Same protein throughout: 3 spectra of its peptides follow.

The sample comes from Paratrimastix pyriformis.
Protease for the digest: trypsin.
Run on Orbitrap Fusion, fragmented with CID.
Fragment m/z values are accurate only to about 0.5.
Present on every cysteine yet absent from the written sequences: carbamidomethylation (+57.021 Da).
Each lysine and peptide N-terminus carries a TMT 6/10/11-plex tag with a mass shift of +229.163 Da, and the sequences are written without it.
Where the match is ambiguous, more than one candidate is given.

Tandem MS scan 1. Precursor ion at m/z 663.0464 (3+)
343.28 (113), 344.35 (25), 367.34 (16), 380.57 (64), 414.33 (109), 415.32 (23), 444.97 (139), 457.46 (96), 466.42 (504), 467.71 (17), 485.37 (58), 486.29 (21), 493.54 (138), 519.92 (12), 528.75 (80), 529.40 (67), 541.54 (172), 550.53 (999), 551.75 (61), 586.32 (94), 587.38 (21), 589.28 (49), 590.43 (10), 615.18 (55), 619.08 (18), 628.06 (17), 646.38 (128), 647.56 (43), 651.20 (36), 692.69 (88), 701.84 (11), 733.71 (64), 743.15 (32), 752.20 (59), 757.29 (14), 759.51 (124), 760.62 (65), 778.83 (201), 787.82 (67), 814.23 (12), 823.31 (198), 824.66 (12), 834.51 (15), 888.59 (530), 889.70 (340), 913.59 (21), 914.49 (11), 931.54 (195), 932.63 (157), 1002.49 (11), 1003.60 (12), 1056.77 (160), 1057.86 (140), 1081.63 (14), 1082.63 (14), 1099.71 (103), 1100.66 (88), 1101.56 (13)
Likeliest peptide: VFLGLEPAPTFTAAPAR
Probability: 99%
Fragment ions: {"y3": 343.28, "y4": 414.33, "y4 isotope": 415.32, "b6^2": 444.97, "y9-H2O^2": 457.46, "y9^2": 466.42, "y5": 485.37, "y5 isotope": 486.29, "b7^2 or y10-NH3^2": 493.54, "b8^2": 528.75, "y11-H2O^2": 541.54, "y11^2": 550.53, "y6": 586.32, "y6 isotope": 587.38, "b4": 646.38, "b4 isotope": 647.56, "b11-H2O^2": 692.69, "b12-H2O^2": 743.15, "b12^2": 752.20, "b5": 759.51, "b5 isotope": 760.62, "b14^2": 823.31, "y8": 834.51, "b6": 888.59, "b6 isotope": 889.70, "y9-H2O": 913.59, "y9-H2O isotope": 914.49, "y9": 931.54, "b8": 1056.77, "y11": 1099.71, "y11 isotope": 1100.66}

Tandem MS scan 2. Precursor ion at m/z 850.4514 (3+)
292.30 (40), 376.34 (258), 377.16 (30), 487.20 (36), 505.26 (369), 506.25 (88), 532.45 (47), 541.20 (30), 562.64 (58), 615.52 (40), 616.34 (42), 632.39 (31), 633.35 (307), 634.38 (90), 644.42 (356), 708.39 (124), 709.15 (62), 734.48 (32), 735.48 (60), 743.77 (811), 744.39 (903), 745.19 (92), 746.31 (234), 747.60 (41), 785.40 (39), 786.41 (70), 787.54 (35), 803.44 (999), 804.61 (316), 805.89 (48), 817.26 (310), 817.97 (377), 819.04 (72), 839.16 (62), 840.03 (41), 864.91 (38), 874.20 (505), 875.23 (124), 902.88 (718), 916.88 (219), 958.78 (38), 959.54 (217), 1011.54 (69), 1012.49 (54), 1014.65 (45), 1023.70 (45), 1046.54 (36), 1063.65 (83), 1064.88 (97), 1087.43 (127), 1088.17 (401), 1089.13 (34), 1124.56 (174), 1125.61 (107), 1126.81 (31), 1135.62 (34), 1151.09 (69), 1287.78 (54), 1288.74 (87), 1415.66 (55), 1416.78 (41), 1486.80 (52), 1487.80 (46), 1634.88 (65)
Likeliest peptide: GMTFTDELYQAFIGLQEK
Probability: 99%
Fragment ions: {"y1": 376.34, "y1 isotope": 377.16, "y2-H2O": 487.20, "y2": 505.26, "y2 isotope": 506.25, "y7^2": 532.45, "y3-NH3": 616.34, "y3": 633.35, "y3 isotope": 634.38, "b9^2": 644.42, "b10^2": 708.39, "b11^2": 743.77, "y4": 746.31, "y5-H2O": 785.40, "y5-NH3": 786.41, "y5-NH3 isotope": 787.54, "y5": 803.44, "y5 isotope": 804.61, "b12^2": 817.26, "b13-H2O^2": 864.91, "b13^2": 874.20, "b14^2": 902.88, "b7": 1011.54, "b7 isotope": 1012.49, "y7-NH3": 1046.54, "y7": 1063.65, "b17^2": 1087.43, "b8": 1124.56, "b8 isotope": 1125.61, "b10": 1415.66, "b10 isotope": 1416.78, "b11": 1486.80, "b11 isotope": 1487.80}

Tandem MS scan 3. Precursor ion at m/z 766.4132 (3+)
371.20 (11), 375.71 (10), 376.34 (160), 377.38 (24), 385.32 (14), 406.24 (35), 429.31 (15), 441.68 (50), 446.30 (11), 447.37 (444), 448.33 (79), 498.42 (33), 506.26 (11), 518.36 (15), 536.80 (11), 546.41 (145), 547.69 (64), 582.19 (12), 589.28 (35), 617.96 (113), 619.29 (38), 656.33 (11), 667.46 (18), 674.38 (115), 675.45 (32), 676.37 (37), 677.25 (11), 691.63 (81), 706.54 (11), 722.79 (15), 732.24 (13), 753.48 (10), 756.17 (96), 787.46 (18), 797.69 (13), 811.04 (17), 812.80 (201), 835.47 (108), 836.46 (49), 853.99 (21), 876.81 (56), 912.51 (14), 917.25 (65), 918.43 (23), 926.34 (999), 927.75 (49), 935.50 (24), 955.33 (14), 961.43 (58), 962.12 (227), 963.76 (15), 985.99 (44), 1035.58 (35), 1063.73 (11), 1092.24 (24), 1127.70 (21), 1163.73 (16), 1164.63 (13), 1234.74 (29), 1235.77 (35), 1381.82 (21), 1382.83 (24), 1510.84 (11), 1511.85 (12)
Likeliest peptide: FEISEPCAAFELQVAK
Probability: 99%
Fragment ions: {"y1": 376.34, "y2": 447.37, "y2 isotope": 448.33, "y3": 546.41, "b9^2": 617.96, "b3": 619.29, "y4": 674.38, "y4 isotope": 675.45, "b10^2": 691.63, "b11^2": 756.17, "b12^2": 812.80, "b5": 835.47, "b5 isotope": 836.46, "b14^2": 926.34, "b9": 1234.74, "b10": 1381.82}

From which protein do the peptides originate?
phenylalanine--tRNA ligase (PAPYR_881, A0ABQ8UT16).

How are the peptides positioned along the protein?
VFLGLEPAPTFTAAPAR (70-86), GMTFTDELYQAFIGLQEK (109-126), FEISEPCAAFELQVAK (586-601).

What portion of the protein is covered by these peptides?
Coverage 8% (51/610 residues).